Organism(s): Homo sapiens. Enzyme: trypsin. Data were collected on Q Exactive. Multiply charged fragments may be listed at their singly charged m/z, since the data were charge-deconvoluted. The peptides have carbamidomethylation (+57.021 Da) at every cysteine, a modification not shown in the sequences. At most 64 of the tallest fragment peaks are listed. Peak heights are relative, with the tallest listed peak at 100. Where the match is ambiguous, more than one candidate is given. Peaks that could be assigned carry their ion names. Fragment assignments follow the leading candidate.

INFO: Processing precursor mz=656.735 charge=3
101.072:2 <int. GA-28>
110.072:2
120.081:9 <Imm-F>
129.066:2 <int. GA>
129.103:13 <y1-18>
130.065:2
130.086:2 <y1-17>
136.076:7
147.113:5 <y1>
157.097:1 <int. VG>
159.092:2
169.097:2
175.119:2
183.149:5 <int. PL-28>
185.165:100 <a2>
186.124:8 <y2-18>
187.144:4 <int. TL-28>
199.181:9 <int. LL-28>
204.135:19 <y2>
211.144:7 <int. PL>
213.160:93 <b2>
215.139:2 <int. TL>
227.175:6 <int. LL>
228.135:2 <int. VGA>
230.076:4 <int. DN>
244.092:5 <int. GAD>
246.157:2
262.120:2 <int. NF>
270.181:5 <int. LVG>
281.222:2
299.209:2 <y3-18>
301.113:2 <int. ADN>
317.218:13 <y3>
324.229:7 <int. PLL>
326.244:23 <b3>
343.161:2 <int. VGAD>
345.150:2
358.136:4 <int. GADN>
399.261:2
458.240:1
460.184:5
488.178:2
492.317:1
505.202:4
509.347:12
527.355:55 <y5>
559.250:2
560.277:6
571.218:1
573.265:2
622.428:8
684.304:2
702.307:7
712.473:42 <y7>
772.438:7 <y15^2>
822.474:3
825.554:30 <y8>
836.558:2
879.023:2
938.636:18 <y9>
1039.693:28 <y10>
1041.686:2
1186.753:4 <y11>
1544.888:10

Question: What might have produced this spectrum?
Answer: VLLVGADNFTLLGKPLLGK (very strong, 99%)

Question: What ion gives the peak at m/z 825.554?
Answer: Peak at m/z 825.554, assigned y8: the last 8 residues (LGKPLLGK), charge 1+.